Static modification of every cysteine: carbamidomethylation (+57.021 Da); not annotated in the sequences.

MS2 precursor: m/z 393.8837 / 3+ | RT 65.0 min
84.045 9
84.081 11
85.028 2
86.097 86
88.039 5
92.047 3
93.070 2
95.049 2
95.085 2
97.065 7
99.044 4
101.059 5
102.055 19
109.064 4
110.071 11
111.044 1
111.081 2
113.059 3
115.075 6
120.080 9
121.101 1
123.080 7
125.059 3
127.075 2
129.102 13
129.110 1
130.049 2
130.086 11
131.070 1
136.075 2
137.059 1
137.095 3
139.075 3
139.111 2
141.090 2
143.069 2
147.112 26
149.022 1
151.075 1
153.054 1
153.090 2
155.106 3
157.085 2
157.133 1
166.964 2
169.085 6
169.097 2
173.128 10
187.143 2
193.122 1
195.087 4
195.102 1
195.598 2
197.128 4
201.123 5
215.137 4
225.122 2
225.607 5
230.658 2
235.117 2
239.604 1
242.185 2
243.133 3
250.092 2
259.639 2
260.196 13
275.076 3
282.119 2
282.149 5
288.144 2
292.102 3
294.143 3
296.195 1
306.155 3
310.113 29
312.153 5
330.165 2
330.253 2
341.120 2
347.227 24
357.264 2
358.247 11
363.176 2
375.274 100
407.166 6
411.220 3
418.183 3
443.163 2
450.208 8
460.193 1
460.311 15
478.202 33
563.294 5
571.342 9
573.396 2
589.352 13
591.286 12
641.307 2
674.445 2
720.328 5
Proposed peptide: DGHPAIEISLK
Assignment confidence: 99%
Modified residues: none | Precursor mass error: -0.2 ppm | Precursor neutral mass: 1178.629 Da | Order not shown by the fragments: D1-H3
Ions assigned: 84.045 immonium E-H2O | 84.081 immonium K-NH3 | 86.097 immonium L/I | 88.039 a1 | 102.055 immonium E | 110.071 immonium H | 129.102 y1-H2O | 130.086 y1-NH3 | 147.112 y1 | 169.097 internal PA | 173.128 internal IS-CO | 195.087 internal GH | 201.123 internal IS | 215.137 internal IE-CO | 225.122 internal IE-H2O | 230.658 y4 2+ | 235.117 internal HP | 239.604 b5 2+ | 242.185 y2-H2O | 243.133 internal IE | 260.196 y2 | 282.119 a3 | 292.102 b3-H2O | 306.155 internal HPA | 310.113 b3 | 312.153 internal EIS-H2O | 330.165 internal EIS | 347.227 y3 | 363.176 internal GHPA | 407.166 b4 | 411.220 internal PAIE | 450.208 a5 | 460.193 b5-H2O | 460.311 y4 | 478.202 b5 | 563.294 a6 | 571.342 y5-H2O | 589.352 y5 | 591.286 b6 | 720.328 b7

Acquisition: Sample conditions: organism: bacterioplankton community (unclassified bacteria); material: seawater, 0.2-3 µm filter fraction (free-living bacteria); setting: coastal North Sea, 1 m depth, spring phytoplankton bloom; time: sampling day 7; time of day: 9 pm (late); fraction: gel slice 20. Digest: trypsin. Tandem mass spectra were obtained on Q Exactive by means of HCD fragmentation.